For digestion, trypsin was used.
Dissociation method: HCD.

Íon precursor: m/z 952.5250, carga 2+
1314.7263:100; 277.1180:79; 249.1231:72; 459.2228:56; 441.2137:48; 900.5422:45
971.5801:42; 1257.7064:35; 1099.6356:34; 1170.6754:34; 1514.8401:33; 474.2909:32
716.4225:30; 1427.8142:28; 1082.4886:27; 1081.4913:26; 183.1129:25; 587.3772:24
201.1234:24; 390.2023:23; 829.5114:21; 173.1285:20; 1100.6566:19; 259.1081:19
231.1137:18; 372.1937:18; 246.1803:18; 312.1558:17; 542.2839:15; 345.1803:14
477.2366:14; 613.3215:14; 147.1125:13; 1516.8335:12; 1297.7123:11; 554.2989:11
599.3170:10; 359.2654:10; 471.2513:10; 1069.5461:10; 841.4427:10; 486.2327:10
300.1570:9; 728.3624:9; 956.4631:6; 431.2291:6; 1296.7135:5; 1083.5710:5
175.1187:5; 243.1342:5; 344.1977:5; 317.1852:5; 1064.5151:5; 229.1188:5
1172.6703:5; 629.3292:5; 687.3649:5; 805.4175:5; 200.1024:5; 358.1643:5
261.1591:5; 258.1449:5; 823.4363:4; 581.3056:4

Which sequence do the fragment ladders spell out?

For the precursor at m/z 952.5250 in charge state 2+, the neutral mass is 1903.035 Da.

y ladder from the C-terminus, baseline water + proton = 19.018:
y1 147.1125: +128.0947 = K
y2 246.1803: +99.0678 = V
y3 359.2654: +113.0851 = L/I
y4 474.2909: +115.0255 = D
y5 587.3772: +113.0863 = L/I
y6 716.4225: +129.0453 = E
y7 829.5114: +113.0889 = L/I
y8 900.5422: +71.0308 = A
y9 971.5801: +71.0379 = A
y10 1099.6356: +128.0555 = Q
y11 1170.6754: +71.0398 = A
y12 1257.7064: +87.0310 = S
y13 1314.7263: +57.0199 = G
y14 1427.8142: +113.0879 = L/I
y15 1514.8401: +87.0259 = S
The whole peptide (MH+) lies 389.20 above the last y ion, matching an open gap

b series read N-terminus first; origin at a proton (1.007):
b2 277.1180: +276.1107 = tentatively E + F, order unknown
b3 390.2023: +113.0843 = L/I
b4 477.2366: +87.0343 = S
b 805.4175: +328.1809 = an open gap

Partial sequence: <276.1107>LSLGSAQAALELDLVK. Each L may be isoleucine.

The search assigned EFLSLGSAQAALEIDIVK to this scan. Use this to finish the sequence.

276.1107: EF, 276.111 by calculation
Its calculated mass is 1903.030 Da, and the precursor gives 1903.035.

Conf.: firm, 99%
What each peak is: 147.11 (y1); 173.13 (int(LS-CO)); 183.11 (int(LS-H2O)); 200.10 (int(AQ)); 201.12 (int(LS)); 229.12 (int(ID)); 243.13 (int(LE)); 246.18 (y2); 249.12 (a2); 258.14 (int(SLG)); 259.11 (b2-H2O); 261.16 (int(FL)); 277.12 (b2); 345.18 (int(SLGS)); 358.16 (int(EID)); 359.27 (y3); 372.19 (b3-H2O); 390.20 (b3); 459.22 (b4-H2O); 474.29 (y4); 477.24 (b4); 587.38 (y5); 629.33 (b6-H2O); 716.42 (y6); 805.42 (b8); 829.51 (y7); 900.54 (y8); 971.58 (y9); 1099.64 (y10); 1170.68 (y11); 1257.71 (y12); 1296.71 (y13-H2O); 1297.71 (y13-NH3); 1314.73 (y13); 1427.81 (y14); 1514.84 (y15)